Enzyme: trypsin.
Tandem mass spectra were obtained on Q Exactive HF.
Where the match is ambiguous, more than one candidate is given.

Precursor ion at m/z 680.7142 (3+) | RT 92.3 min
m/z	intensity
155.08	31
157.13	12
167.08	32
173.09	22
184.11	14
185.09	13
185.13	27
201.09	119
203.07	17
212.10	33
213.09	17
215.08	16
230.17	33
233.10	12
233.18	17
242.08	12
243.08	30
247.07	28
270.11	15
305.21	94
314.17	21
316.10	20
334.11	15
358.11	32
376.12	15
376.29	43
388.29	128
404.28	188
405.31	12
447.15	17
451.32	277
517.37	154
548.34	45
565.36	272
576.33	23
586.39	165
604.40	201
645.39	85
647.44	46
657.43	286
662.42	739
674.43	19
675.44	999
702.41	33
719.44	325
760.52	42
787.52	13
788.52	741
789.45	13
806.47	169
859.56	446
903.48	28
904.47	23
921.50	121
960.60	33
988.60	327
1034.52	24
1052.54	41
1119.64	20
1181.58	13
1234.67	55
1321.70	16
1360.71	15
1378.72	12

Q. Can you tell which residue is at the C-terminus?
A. K, lysine.

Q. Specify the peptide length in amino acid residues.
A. 14 residues.

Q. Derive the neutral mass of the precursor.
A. In daltons, 2039.121, from (m/z − 1.00728) × 3.

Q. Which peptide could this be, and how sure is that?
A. [+304.2071]-VISALAEMDSGPNK[+304.2071] - 99%

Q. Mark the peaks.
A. 675.44 [b4], 788.52 [b5], 662.42 [y3], 859.56 [b6], 988.60 [b7], 719.44 [y4], 657.43 [b4-H2O], 451.32 [y1], 565.36 [y2], 604.40 [b3], 404.28 [b1], 806.47 [y5], 586.39 [b3-H2O], 517.37 [b2], 921.50 [y6], 201.09 [AE internal], 305.21 [whole tag], 645.39 [y3-NH3], 1234.67 [b9], 647.44 [a4], 548.34 [y2-NH3], 376.29 [a1], 760.52 [a5], 1052.54 [y7], 702.41 [y4-NH3], 212.10 [PN internal], 960.60 [a7], 358.11 [EMD-H2O internal], 155.08 [GP internal], 247.07 [MD internal], 903.48 [y6-H2O], 185.13 [AL internal], 1034.52 [y7-H2O], 904.47 [y6-NH3], 173.09 [AE-CO internal], 314.17 [LAE internal], 1119.64 [b8], 316.10 [MDS-H2O internal], 203.07 [DS internal], 447.15 [AEMD internal], 1321.70 [b10], 376.12 [EMD internal], 1360.71 [b11-H2O], 334.11 [MDS internal], 184.11 [PN-CO internal], 1181.58 [y8], 157.13 [AL-CO internal], 1378.72 [b11]

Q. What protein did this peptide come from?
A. Kinesin-like protein KIF1A (Kif1a, F1M4A4), residues 281 to 294.

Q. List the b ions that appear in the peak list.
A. b1, b2, b3, b4, b5, b6, b7, b8, b9, b10 and b11.

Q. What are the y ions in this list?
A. y1, y2, y3, y4, y5, y6, y7 and y8.